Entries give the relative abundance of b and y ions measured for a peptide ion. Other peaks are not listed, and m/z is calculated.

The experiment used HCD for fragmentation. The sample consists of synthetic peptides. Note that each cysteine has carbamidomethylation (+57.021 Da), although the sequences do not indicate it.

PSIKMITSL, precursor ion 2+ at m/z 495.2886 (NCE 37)
132.102/1000 = y1
185.092/650 = b2
219.134/980 = y2
298.176/250 = b3
320.182/100 = y3
335.701/60 = b6^2
426.271/330 = b4
429.741/70 = b8^2
557.312/370 = b5
670.396/220 = b6
692.401/120 = y6
771.443/70 = b7
805.485/60 = y7
858.475/110 = b8
892.517/70 = y8

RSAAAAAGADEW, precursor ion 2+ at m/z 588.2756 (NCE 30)
205.097/850 = y1
264.648/10 = b6^2
300.167/100 = b7^2
315.178/20 = b3
328.677/150 = b8^2
334.140/60 = y2
364.196/60 = b9^2
386.215/70 = b4
421.709/40 = b10^2
449.167/40 = y3
457.252/180 = b5
528.289/420 = b6
577.225/20 = y5
599.326/500 = b7
648.262/30 = y6
656.347/310 = b8
719.299/20 = y7
727.385/430 = b9
842.411/790 = b10
971.454/1000 = b11

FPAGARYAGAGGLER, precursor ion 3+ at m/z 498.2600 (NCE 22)
175.119/15 = y1
245.128/147 = b2
316.166/44 = b3
417.716/29 = b8^2
481.746/29 = b10^2
531.289/44 = y5
560.797/15 = y11^2
589.307/235 = y12^2
624.826/1000 = y13^2
659.347/29 = y7
673.352/338 = y14^2

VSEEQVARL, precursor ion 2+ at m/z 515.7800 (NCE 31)
132.102/50 = y1
187.108/180 = b2
288.203/120 = y2
316.150/20 = b3
359.240/340 = y3
445.193/30 = b4
450.233/30 = b8^2
458.309/320 = y4
573.251/30 = b5
586.367/450 = y5
715.410/540 = y6
844.452/660 = y7
931.484/1000 = y8

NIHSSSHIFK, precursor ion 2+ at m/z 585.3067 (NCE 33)
147.113/290 = y1
228.134/90 = b2
294.181/590 = y2
365.193/220 = b3
382.178/320 = b7^2
407.265/100 = y3
438.720/140 = b8^2
452.225/50 = b4
471.743/1000 = y8^2
512.254/220 = b9^2
528.285/60 = y9^2
544.324/60 = y4
626.289/60 = b6
718.388/190 = y6
763.348/270 = b7
805.420/610 = y7
876.432/90 = b8
942.479/500 = y8
1023.501/30 = b9

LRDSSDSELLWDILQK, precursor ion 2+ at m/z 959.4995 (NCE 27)
147.113/290 = y1
270.192/100 = b2
275.171/570 = y2
385.219/80 = b3
388.255/610 = y3
445.696/30 = b8^2
472.251/30 = b4
501.340/710 = y4
502.238/120 = b9^2
558.780/150 = b10^2
559.283/120 = b5
616.366/360 = y5
651.820/190 = b11^2
674.310/660 = b6
709.333/600 = b12^2
761.342/40 = b7
765.875/240 = b13^2
802.446/340 = y6
822.417/80 = b14^2
886.447/80 = b15^2
890.385/260 = b8
915.530/170 = y7
1003.469/430 = b9
1028.614/80 = y8
1116.553/760 = b10
1244.688/270 = y10
1302.632/350 = b11
1417.659/1000 = b12
1530.743/440 = b13
1533.780/50 = y13
1643.828/450 = b14
1648.807/50 = y14
1771.886/160 = b15

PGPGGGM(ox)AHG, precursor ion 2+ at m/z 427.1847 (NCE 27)
155.081/220 = b2
213.098/70 = y2
309.156/20 = b4
350.148/1000 = y8^2
378.658/210 = y9^2
389.669/90 = b9^2
488.192/20 = y5
545.214/60 = y6
602.235/200 = y7
641.271/30 = b8
699.288/190 = y8
756.309/330 = y9

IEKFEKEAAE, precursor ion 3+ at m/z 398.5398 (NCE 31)
148.060/1000 = y1
219.098/240 = y2
243.134/200 = b2
290.135/20 = y3
388.221/20 = b6^2
452.742/50 = b7^2
476.243/210 = y8^2
488.261/80 = b8^2
518.297/60 = b4
540.764/170 = y9^2
547.272/80 = y5
647.340/50 = b5
676.315/240 = y6
823.383/240 = y7
975.515/20 = b8

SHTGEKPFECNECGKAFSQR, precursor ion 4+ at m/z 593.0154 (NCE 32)
175.119/60 = y1
225.098/1000 = b2
303.178/20 = y2
326.146/120 = b3
368.709/40 = y6^2
369.182/20 = b7^2
383.167/20 = b4
390.210/150 = y3
397.219/30 = y7^2
442.717/20 = b8^2
477.235/120 = y8^2
507.238/20 = b9^2
512.210/80 = b5
537.278/310 = y4
541.756/20 = y9^2
577.252/190 = y14^3
587.253/20 = b10^2
598.777/50 = y10^2
608.315/550 = y5
611.595/20 = b16^3
619.951/70 = y15^3
640.305/50 = b6
644.275/20 = b11^2
662.965/10 = y16^3
678.793/170 = y11^2
681.972/170 = y17^3
708.796/40 = b12^2
715.654/620 = y18^3
736.410/50 = y6
743.314/190 = y12^2
793.432/120 = y7
816.848/150 = y13^2
865.375/510 = y14^2
929.422/30 = y15^2
953.462/70 = y8
1082.505/20 = y9
1196.548/20 = y10
1356.578/10 = y11

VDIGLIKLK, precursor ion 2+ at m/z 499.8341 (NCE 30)
147.113/93 = y1
215.103/444 = b2
260.197/74 = y2
307.734/37 = y5^2
328.187/56 = b3
336.244/37 = y6^2
385.208/74 = b4
388.292/148 = y3
392.786/537 = y7^2
450.300/222 = y8^2
498.292/56 = b5
501.376/222 = y4
611.376/37 = b6
614.460/148 = y5
671.481/1000 = y6
784.565/519 = y7
852.555/19 = b8
899.592/426 = y8

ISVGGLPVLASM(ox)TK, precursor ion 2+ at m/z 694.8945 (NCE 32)
201.123/150 = b2
248.160/10 = y2
357.213/20 = b4
395.196/40 = y3
414.235/140 = b5
431.739/130 = y8^2
482.228/120 = y4
527.319/30 = b6
553.265/140 = y5
666.349/150 = y6
765.417/40 = y7
862.470/1000 = y8
975.554/40 = y9
1032.576/70 = y10
1089.597/220 = y11
1188.666/50 = y12
1275.698/40 = y13

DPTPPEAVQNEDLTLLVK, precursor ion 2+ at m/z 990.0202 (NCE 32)
147.113/50 = y1
213.087/70 = b2
246.181/90 = y2
314.135/100 = b3
359.265/60 = y3
411.187/10 = b4
472.349/40 = y4
573.397/30 = y5
637.283/10 = b6
686.481/40 = y6
708.320/20 = b7
784.930/90 = y14^2
801.508/20 = y7
807.388/20 = b8
833.457/1000 = y15^2
883.980/20 = y16^2
930.551/20 = y8
935.447/20 = b9
1044.594/40 = y9
1172.652/70 = y10
1271.721/50 = y11
1293.559/20 = b12
1342.758/50 = y12
1471.800/20 = y13
1568.853/110 = y14
1665.906/100 = y15

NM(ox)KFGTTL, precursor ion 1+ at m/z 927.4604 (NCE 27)
262.086/850 = b2
390.181/470 = b3
537.249/870 = b4
538.287/160 = y5
594.270/420 = b5
666.382/1000 = y6
695.318/520 = b6
796.366/370 = b7
813.417/160 = y7

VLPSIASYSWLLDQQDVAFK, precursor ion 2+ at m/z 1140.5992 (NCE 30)
147.113/250 = y1
213.160/330 = b2
294.181/430 = y2
310.213/50 = b3
365.218/660 = y3
397.245/100 = b4
464.287/330 = y4
579.314/250 = y5
707.372/270 = y6
835.431/460 = y7
950.458/1000 = y8
1034.523/230 = y18^2
1063.542/960 = y9
1176.626/780 = y10
1362.705/580 = y11
1449.737/670 = y12
1612.801/250 = y13
1699.833/260 = y14
1770.870/210 = y15